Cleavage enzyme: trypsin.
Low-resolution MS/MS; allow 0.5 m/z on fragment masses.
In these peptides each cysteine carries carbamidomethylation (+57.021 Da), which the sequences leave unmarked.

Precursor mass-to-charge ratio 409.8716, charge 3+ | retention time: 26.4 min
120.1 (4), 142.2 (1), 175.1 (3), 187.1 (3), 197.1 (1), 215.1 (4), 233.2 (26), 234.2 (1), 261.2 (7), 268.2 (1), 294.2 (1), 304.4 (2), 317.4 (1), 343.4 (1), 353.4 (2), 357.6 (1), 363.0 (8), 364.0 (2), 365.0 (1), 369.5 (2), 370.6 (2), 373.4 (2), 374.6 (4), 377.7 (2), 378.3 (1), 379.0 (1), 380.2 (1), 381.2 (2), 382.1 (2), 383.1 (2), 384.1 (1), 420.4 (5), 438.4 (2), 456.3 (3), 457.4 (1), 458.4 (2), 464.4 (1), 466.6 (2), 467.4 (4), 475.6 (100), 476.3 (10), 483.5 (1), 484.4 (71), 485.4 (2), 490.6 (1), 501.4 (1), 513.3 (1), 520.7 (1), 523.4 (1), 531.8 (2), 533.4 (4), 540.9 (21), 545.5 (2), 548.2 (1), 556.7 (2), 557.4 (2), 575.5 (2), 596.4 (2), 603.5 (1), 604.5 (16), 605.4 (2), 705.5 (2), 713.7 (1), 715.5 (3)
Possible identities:
1. FIQDKEYER, probability 0.99
Modified residues: none; Calculated monoisotopic mass: 1226.5932 Da; Intensity explained: 72%; Neutral mass: 1226.593 Da
Marked peaks: y7-H2O++ = 475.6 | y7++ = 484.4 | a2 = 233.2 | y8++ = 540.9 | a5 = 604.5 | y5++ = 363.0 | b2 = 261.2 | y6++ = 420.4 | y3 = 467.4 | y1 = 175.1 | b6++ = 381.2 | y4 = 596.4